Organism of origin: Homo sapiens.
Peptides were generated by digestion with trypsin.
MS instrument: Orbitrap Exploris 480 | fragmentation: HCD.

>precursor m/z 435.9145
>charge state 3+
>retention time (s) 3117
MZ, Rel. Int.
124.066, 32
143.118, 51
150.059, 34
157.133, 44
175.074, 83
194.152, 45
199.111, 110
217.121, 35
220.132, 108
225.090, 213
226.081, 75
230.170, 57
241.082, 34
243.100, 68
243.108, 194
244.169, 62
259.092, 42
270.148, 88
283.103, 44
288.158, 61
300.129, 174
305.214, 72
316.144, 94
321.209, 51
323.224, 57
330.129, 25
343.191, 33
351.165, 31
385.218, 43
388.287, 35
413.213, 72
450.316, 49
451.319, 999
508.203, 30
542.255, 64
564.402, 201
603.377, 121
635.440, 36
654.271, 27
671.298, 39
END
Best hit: NQGIEEALK(+304.21)
Probability correct: 0.99
Other possibilities: none
Formula: C50[13C]7H97N13[15N]2O19; Calculated monoisotopic mass: 1304.7261 Da; Precursor mass error: -3.4 ppm; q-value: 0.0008; Species: Homo sapiens; Measured neutral mass: 1304.722 Da; Order not shown by the fragments: N1-Q2
Peak identities:
m/z 226.081: b2-NH3
m/z 241.082: internal EE-H2O
m/z 243.108: b2
m/z 259.092: internal EE
m/z 283.103: b3-NH3
m/z 300.129: b3
m/z 305.214: whole tag
m/z 330.129: internal EEA
m/z 385.218: a4
m/z 413.213: b4
m/z 451.319: y1
m/z 542.255: b5
m/z 564.402: y2
m/z 635.440: y3
m/z 654.271: b6-NH3
m/z 671.298: b6